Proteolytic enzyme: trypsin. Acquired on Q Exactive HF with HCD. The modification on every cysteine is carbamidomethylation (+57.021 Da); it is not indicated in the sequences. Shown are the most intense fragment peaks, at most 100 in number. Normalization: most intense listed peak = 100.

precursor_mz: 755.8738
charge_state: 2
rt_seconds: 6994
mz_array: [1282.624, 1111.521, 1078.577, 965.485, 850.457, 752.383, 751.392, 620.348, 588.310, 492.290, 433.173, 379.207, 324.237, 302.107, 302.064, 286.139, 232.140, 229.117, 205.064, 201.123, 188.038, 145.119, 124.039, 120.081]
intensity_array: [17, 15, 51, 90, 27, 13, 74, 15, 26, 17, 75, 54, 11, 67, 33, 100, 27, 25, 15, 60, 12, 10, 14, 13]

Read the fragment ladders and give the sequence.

At charge 2+, a precursor m/z of 755.8738 gives a neutral mass of 1509.733 Da.

y series, read from the C-terminus, beginning at water plus a proton (19.018):
y2 232.140: +213.122 = a gap that could be G + R, or N + V
y3 379.207: +147.067 = F
y4 492.290: +113.083 = L/I
y5 620.348: +128.058 = Q
y6 751.392: +131.044 = M
y7 850.457: +99.065 = V
y8 965.485: +115.028 = D
y9 1078.577: +113.092 = L/I
y11 1282.624: +204.047 = a gap that could be G + M(+15.99)
Intact peptide (MH+) less the final y ion: 228.12 = a gap that could be D + L/I, or E + V

b-ion series, N-terminus onward, starting at 1.007 (a proton):
b2 229.117: +228.110 = a gap that could be D + L/I, or E + V, or M + P
b3 286.139: +57.022 = G
b4 433.173: +147.034 = M(+15.99)

Reading, N- to C-terminus: <gap 228.110>GM[Oxidation]LDVMQLF<gap 213.122> (unresolved stretches are given as masses). I and L are not distinguished.

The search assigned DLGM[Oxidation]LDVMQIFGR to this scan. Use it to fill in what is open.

DL accounts for the 228.110 gap (calc. 228.111).
GR accounts for the 213.122 gap (calc. 213.123).
Whole peptide: calculated 1509.732 Da, measured 1509.733.

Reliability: very strong, 99%
Matched peaks:
mz,ion
120.081,imm. F
201.123,a2
205.064,GM[Oxidation] internal
229.117,b2
232.140,y2
286.139,b3
379.207,y3
433.173,b4
492.290,y4
620.348,y5
751.392,y6
850.457,y7
965.485,y8
1078.577,y9
1282.624,y11